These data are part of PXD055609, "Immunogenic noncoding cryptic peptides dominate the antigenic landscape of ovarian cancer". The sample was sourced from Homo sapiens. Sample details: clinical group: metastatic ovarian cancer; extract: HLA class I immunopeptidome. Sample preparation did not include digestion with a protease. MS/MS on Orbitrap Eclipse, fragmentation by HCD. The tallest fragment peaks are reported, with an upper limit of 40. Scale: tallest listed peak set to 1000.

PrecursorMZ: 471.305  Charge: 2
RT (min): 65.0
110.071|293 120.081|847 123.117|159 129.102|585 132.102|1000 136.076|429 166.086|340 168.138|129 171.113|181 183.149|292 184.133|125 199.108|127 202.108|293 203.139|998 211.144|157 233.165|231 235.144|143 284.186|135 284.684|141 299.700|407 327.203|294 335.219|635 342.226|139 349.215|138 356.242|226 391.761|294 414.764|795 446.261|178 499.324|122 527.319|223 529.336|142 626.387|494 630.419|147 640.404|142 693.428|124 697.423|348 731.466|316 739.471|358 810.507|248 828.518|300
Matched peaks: 132.102 y1, 183.149 a2, 203.139 y2, 211.144 b2, 327.203 internal-PTK, 414.764 y8++, 499.324 a5, 527.319 b5, 626.387 internal-PTKSLV, 630.419 y6, 640.404 b6, 731.466 y7, 739.471 b7, 810.507 b8, 828.518 y8
Proposed sequence: LPTKSLVAL
Chance of being right: 99%
Not ruled out: none in contention
Modifications: none
Molecular formula: C44H80N10O12
Calculated mass: 940.5957 Da
Share of listed intensity explained: 46%
Measured neutral mass: 940.595 Da